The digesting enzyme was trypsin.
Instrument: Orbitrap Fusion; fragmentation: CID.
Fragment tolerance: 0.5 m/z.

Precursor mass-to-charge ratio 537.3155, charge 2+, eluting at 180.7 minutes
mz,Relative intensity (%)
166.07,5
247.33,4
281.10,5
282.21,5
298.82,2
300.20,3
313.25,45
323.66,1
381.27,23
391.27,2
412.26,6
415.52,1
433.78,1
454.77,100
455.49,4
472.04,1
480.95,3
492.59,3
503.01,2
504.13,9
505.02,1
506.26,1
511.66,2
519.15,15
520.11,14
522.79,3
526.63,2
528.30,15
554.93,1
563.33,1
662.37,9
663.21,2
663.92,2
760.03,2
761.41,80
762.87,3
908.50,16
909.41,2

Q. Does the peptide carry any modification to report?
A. Yes - a TMT 6/10/11-plex tag on the N-terminus.

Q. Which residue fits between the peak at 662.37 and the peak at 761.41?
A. Gap of 99.04 observed, consistent with residue mass 99.07 for valine (V).

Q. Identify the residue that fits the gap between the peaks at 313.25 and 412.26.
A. The separation is 99.01, consistent with valine (V) at residue mass 99.07.

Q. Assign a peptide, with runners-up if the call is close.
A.
1. (tmt)-SVFVVFF (0.98)

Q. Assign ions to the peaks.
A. [(166.07, "y(1)"), (313.25, "y(2)"), (412.26, "y(3)"), (528.30, "parent-H2O^2"), (563.33, "b(3)"), (662.37, "b(4)"), (663.21, "b(4) isotope"), (761.41, "b(5)"), (908.50, "b(6)"), (909.41, "b(6) isotope")]

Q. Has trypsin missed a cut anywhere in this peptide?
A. No, none.

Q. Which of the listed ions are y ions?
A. y1, y2 and y3.

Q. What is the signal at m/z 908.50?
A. The peak at m/z 908.50 belongs to b(6), i.e. the first 6 residues (SVFVVF), charge 1+.

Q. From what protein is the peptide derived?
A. V-type proton ATPase subunit a (PAPYR_10425, A0ABQ8U8U1), residues 234 to 240.